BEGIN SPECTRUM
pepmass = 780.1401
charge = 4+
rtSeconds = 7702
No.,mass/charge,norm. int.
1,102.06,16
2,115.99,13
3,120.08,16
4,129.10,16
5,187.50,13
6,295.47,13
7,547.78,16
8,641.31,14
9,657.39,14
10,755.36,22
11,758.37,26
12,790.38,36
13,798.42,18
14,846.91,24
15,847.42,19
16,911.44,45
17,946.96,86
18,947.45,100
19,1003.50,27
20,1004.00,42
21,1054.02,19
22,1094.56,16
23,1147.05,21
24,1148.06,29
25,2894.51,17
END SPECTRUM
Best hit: QAGGVLDAIGETIAEIAETTRVMVSGEDER (0.90)
Mods: none; Formula: C129H217N37O50S; Theoretical neutral mass: 3116.5296 Da; Precursor mass error: +0.6 ppm; Bond coverage: 7 of 29; Observed mass: 3116.531 Da; Residues whose order the peaks leave open: Q1-I9, G10-E11, A17-R30
Annotated peaks:
- 790.38: y14++
- 846.91: y15++
- 911.44: y16++
- 946.96: y17++
- 1003.50: y18++
- 1054.02: y19++
- 1147.05: y21++
- 1094.56: b12-H2O
- 102.06: imm(E)
- 1004.00: y18++ iso1

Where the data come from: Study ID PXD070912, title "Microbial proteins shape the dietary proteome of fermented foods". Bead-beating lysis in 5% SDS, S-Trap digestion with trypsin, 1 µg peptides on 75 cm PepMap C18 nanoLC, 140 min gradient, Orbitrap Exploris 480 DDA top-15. The sample: material: tempeh; extract: SDS lysate, S-Trap tryptic peptides. enzyme=trypsin. Instrument = Orbitrap Exploris 480; fragmentation = HCD.